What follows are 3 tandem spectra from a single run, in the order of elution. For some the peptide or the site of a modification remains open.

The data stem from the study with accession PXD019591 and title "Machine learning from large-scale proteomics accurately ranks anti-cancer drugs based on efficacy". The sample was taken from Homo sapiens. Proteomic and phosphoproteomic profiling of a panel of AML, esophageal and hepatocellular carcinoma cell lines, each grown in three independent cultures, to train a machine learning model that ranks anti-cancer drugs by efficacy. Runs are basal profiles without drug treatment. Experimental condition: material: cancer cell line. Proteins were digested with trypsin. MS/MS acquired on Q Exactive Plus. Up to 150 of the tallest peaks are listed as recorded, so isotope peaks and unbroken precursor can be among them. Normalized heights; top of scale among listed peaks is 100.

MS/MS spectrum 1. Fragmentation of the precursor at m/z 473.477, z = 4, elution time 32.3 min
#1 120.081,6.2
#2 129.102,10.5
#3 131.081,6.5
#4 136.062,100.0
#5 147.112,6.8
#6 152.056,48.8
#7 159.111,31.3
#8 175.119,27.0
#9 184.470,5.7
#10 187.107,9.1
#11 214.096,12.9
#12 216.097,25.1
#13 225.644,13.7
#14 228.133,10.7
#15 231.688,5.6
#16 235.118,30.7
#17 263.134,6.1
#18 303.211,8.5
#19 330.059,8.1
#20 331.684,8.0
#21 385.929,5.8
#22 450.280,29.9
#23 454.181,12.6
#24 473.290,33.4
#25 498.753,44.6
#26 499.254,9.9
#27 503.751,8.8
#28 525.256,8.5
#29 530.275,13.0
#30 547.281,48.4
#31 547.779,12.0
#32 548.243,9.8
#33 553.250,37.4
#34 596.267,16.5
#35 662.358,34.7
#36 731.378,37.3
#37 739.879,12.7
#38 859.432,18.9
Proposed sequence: VSQSALNPHQS[Phospho]PDFKR (very strong, 99%)
Modifications: phosphorylation on S11 | Explained intensity: 56% | Bond coverage: 6 of 15 | Source protein: Mitogen-activated protein kinase kinase kinase 20 (MAP3K20, Q9NYL2) | Measured neutral mass: 1889.879 Da
Explained peaks: immonium F 120.081, a2 159.111, y1 175.119, b2 187.107, internal-SQ 216.097, y3^2 225.644, internal-LN 228.133, internal-PH 235.118, y2 303.211, y5^2 331.684, y3 450.280, y8-98^2 498.753, y8-98^2 isotope 499.254, y9-98^2 547.281, y9-98^2 isotope 547.779, y9^2 596.267, y5 662.358, y6-98 731.378, y13-98^2 739.879, y7-98 859.432

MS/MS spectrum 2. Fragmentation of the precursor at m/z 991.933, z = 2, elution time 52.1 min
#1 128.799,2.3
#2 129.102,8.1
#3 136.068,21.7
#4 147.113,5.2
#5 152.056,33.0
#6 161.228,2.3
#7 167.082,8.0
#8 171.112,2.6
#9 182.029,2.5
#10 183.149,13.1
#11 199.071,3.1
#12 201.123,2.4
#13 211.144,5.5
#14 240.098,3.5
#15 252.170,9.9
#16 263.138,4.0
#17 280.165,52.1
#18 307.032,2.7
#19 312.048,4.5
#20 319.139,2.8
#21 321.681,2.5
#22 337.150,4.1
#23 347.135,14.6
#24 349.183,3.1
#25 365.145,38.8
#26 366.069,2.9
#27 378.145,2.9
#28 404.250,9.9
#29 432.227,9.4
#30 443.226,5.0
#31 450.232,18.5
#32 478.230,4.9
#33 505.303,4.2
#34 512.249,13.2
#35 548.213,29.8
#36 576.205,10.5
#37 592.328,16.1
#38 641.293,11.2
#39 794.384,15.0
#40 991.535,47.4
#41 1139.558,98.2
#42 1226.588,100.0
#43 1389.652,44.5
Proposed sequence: ESS[Phospho]PLYSPTFSDSTSAVK (moderate, 70%); or ES[Phospho]SPLYSPTFSDSTSAVK (very weak, 20%)
The doubt is over which residue is modified.
Source protein: Microtubule-associated protein 1B (MAP1B, P46821) | Measured neutral mass: 1981.851 Da
Explained peaks (top candidate): y1-18 129.102, y1 147.113, internal-AV 171.112, internal-PL-28 183.149, b2-18 199.071, internal-PL 211.144, b3-18 366.069, internal-S[Phospho]PL 378.145, y4 404.250, y5 505.303, b5-18 576.205, y6 592.328, y8 794.384, y11 1139.558, y12 1226.588, y13 1389.652

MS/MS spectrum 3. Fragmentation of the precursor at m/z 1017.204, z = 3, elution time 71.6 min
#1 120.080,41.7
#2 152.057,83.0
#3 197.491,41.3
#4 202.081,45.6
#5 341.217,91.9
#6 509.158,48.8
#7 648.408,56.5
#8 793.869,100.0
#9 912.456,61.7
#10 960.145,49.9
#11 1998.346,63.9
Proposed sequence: NSNPVIAELSQAINSGTLLSKPS[Phospho]PPLPPK (weak, 55%); or something else (weak, 45%)
Measured neutral mass: 3048.590 Da
Explained peaks: b2 202.081, y3 341.217, y6 648.408, y8 912.456